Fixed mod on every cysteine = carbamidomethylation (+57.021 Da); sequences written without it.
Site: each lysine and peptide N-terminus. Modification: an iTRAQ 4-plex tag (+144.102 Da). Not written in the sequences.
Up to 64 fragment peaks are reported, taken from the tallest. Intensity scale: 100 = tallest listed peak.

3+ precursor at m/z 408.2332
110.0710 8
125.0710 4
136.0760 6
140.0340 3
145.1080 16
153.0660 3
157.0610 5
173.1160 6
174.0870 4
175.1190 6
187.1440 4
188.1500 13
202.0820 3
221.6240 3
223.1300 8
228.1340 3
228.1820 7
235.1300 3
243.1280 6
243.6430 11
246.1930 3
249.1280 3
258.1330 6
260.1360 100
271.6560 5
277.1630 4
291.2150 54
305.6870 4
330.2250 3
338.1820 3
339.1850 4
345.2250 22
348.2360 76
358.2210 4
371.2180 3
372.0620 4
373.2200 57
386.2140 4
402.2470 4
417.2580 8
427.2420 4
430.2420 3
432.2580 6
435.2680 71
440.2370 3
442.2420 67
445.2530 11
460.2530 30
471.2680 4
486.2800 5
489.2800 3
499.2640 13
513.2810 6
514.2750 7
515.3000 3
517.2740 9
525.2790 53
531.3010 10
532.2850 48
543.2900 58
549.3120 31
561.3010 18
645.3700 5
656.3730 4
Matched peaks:
y1 291.2150
y2 348.2360
y3 435.2680
y4 549.3120
b1 260.1360
b2 373.2200
b3 460.2530
b4 561.3010
y2-H2O 330.2250
y3-H2O 417.2580
y4-H2O 531.3010
y4-NH3 532.2850
y5-NH3 645.3700
b3-H2O 442.2420
b4-H2O 543.2900
b5-H2O 656.3730
a2 345.2250
a3 432.2580
internal NS-CO 174.0870
internal NS 202.0820
internal LN 228.1340
whole tag 145.1080
Best hit: DISTLNSGK
Certainty: 0.99
PTMs: only the fixed ones
Theoretical neutral mass: 1221.6809 Da
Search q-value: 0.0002
From protein: Dolichyl-diphosphooligosaccharide--protein glycosyltransferase subunit 1 (Rpn1, Q91YQ5)
Position in protein: 509-517
Protein's organism: Mus musculus
Precursor neutral mass: 1221.678 Da
Order not shown by the fragments: none

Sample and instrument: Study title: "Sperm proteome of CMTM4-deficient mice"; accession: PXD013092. The material is from Mus musculus. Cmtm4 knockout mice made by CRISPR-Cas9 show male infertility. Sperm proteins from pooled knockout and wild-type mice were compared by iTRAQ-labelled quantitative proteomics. Conditions of this sample: material: sperm; itraq mix: Cmtm4 knockout and wild type. Enzyme used for proteolysis: trypsin. Acquired on Q Exactive.